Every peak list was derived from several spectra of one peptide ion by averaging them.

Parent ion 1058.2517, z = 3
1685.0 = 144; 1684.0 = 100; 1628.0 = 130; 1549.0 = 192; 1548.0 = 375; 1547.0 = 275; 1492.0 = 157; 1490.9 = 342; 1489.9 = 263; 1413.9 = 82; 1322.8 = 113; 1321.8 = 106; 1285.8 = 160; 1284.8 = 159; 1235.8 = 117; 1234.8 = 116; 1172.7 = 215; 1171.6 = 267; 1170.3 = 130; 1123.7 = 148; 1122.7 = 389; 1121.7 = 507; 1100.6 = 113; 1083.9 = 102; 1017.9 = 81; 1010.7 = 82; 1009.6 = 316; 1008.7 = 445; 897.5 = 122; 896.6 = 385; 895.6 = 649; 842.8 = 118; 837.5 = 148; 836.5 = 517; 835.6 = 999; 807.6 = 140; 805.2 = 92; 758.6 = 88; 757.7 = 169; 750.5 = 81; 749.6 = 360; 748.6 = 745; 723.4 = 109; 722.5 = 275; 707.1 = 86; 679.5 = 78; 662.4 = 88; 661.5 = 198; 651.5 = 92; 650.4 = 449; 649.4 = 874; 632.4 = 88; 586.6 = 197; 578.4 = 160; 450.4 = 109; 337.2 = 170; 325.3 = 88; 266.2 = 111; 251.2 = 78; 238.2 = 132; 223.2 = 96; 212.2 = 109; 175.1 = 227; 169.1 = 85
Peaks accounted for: y1 175.1, b4(2+) 212.2, a2 223.2, b2 251.2, y5(2+) 325.3, b12(2+) 586.6, y5-NH3 632.4, y5 649.4, y5 iso1 650.4, y11(2+) 661.5, b14(2+) 707.1, b7 722.5, b7 iso1 723.4, y6 748.6, y6 iso1 749.6, b15(2+) 757.7, b16-H2O(2+) 805.2, a8 807.6, b8 835.6, b8 iso1 836.5, b17(2+) 842.8, y7 895.6, y7 iso1 896.6, y8 1008.7, y8 iso1 1009.6, b21-H2O(2+) 1017.9, b11 1100.6, y9 1121.7, y9 iso1 1122.7, b12 1171.6, b12 iso1 1172.7, y10 1234.8, b13 1284.8, b13 iso1 1285.8, y11 1321.8, y13 1489.9, b29-H2O(2+) 1490.9, y14 1547.0, b17 1684.0
Match: HIGDGLELPPAALQTLGPASILLFVPVYDR (prob. 99%)
Formula: C148H234N36O41; Theoretical neutral mass: 3171.7332 Da; Matched intensity: 77%; Cleavages seen: 19 of 29; Order not fixed by the main ion series: H1-I2, G3-D4, G5-E7, P9-A11, P18-A19, P26-D29

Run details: Sample source (organism): Zea mays. The experiment used HCD for fragmentation. Fragment tolerance: 0.5 m/z.